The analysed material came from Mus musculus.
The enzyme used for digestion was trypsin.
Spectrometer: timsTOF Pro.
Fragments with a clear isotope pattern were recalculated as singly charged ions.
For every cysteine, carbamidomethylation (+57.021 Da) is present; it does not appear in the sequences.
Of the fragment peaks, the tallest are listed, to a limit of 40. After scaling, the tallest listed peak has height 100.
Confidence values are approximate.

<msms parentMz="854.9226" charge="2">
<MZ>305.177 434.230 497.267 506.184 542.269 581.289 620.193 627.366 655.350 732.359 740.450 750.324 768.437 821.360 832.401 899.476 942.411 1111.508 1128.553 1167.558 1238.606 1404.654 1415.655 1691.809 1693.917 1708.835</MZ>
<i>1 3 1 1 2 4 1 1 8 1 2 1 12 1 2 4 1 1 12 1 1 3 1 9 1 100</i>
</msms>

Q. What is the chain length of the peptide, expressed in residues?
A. 15 residues.

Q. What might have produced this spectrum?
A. RGEAQLLMNDFESAK, probability 0.99

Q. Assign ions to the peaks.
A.
305.18 y3
434.23 y4
581.29 y5
1167.56 y10
542.27 b5
655.35 b6
768.44 b7
899.48 b8
1128.55 b10
1404.65 b12
1111.51 b10-NH3
1708.84 parent
506.18 int(NDFE)